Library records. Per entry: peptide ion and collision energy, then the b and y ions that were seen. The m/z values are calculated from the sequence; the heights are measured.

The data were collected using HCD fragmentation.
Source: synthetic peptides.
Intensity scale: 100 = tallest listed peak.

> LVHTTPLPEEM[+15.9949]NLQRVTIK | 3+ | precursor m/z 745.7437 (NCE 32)
147.113	43	y1
213.160	8	b2
260.197	24	y2
325.187	3	b6^2
350.219	100	b3
361.245	19	y3
451.266	22	b4
460.313	6	y4
552.314	23	b5
559.821	10	y9^2
616.414	13	y5
624.342	9	y10^2
737.390	98	y12^2
744.473	28	y6
746.379	39	b13^2
762.451	26	b7
793.932	13	y13^2
842.459	79	y14^2
857.557	11	y7
888.459	3	b15^2
892.982	45	y15^2
943.506	39	y16^2
971.600	19	y8
988.517	8	b17^2
1012.036	11	y17^2
1118.635	10	y9
1247.678	7	y10
1376.720	5	y11
1473.773	30	y12
1586.857	3	y13
1683.910	5	y14

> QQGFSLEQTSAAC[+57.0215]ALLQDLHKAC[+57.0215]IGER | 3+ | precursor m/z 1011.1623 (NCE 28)
175.119	62	y1
257.124	56	b2
314.146	12	b3
361.183	38	y3
461.214	12	b4
634.298	38	y5
705.335	69	y6
720.375	19	y12^2
776.917	19	y13^2
790.373	12	b7
833.430	69	y7
892.451	31	y15^2
927.969	38	y16^2
963.488	56	y17^2
970.489	62	y8
1007.004	75	y18^2
1057.528	100	y19^2
1083.573	44	y9
1121.557	69	y20^2
1186.078	100	y21^2
1198.600	38	y10
1199.595	44	b22^2
1242.620	31	y22^2
1286.136	44	y23^2
1326.658	44	y11
1388.181	19	y25^2
1439.742	44	y12
1623.864	19	y14

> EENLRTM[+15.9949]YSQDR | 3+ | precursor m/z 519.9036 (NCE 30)
175.119	22	y1
253.122	3	y4^2
259.092	7	b2
290.146	8	y2
334.654	3	y5^2
408.171	1	y6^2
418.204	27	y3
458.695	4	y7^2
505.237	67	y4
536.746	100	y8^2
593.288	58	y9^2
650.309	95	y10^2
668.300	57	y5
714.830	15	y11^2
815.335	4	y6
916.383	10	y7

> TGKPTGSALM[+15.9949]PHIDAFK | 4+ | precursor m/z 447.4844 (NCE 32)
147.113	40	y1
159.076	13	b2
183.113	3	y3^2
287.171	6	b3
294.181	14	y2
315.166	3	b7^2
363.192	3	y9^3
365.218	23	y3
365.698	20	y6^2
384.224	7	b4
386.871	2	y10^3
414.224	38	y7^2
480.245	22	y4
485.272	5	b5
487.742	20	y8^2
500.922	31	y14^3
542.293	14	b6
543.620	3	y15^3
544.284	17	y9^2
562.628	5	y16^3
579.802	14	y10^2
593.329	27	y5
623.318	8	y11^2
629.325	11	b7
651.829	16	y12^2
654.342	2	b13^2
700.362	7	b8
702.353	16	y13^2
730.388	20	y6
747.375	3	b15^2
750.879	21	y14^2
827.441	100	y7
974.476	10	y8
1087.560	4	y9
1302.651	3	y12

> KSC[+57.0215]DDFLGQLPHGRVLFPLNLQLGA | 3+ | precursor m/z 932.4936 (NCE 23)
147.076	6	y2
260.160	29	y3
388.219	23	y4
491.192	6	b4
501.303	6	y5
606.219	3	b5
699.827	10	b12^2
816.473	10	y15^2
825.483	32	y8
855.923	13	b15^2
866.371	6	b7
912.465	42	b16^2
972.551	13	y9
985.999	100	b17^2
1091.067	16	b19^2
1148.089	35	b20^2
1164.535	6	b10
1204.631	42	b21^2
1268.660	45	b22^2
1334.189	6	y24^2

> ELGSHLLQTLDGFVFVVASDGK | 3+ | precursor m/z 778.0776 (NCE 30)
147.113	5	y1
204.134	17	y2
243.134	4	b2
319.161	10	y3
387.187	7	b4
406.193	30	y4
477.230	42	y5
490.264	15	b9^2
546.806	9	b10^2
576.299	59	y6
604.320	7	b11^2
632.830	14	b12^2
637.330	11	b6
675.367	50	y7
706.364	8	b13^2
750.414	20	b7
755.899	5	b14^2
822.436	100	y8
878.473	17	b8
921.504	37	y9
979.521	21	b9
1068.572	7	y10
1092.605	7	b10
1125.594	13	y11
1207.632	6	b11
1240.621	26	y12
1264.653	21	b12
1411.722	14	b13
1510.790	2	b14

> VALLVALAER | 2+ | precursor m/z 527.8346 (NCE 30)
171.113	56	b2
284.197	100	b3
375.199	2	y3
386.240	2	y7^2
397.281	11	b4
442.782	1	y8^2
488.283	39	y4
559.320	4	y5
567.386	1	b6
658.388	1	y6
771.472	66	y7
884.556	34	y8
955.594	16	y9

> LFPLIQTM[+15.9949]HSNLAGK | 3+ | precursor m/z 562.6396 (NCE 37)
147.113	41	y1
204.134	100	y2
261.160	42	b2
275.171	71	y3
358.213	4	b3
363.698	12	y7^2
388.255	21	y4
437.216	3	y8^2
487.740	22	y9^2
551.769	14	y10^2
589.330	71	y6
608.311	59	y11^2
664.853	28	y12^2
713.380	23	y13^2
726.389	63	y7
873.425	19	y8
974.472	49	y9
1102.531	22	y10
1215.615	15	y11

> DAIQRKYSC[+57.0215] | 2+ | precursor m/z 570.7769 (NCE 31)
179.048	96	y1
187.071	38	b2
266.081	100	y2
477.745	57	y7^2
481.756	73	b8^2
513.263	75	y8^2
712.410	66	b6
841.398	89	y6
875.473	38	b7
954.483	51	y7
962.505	35	b8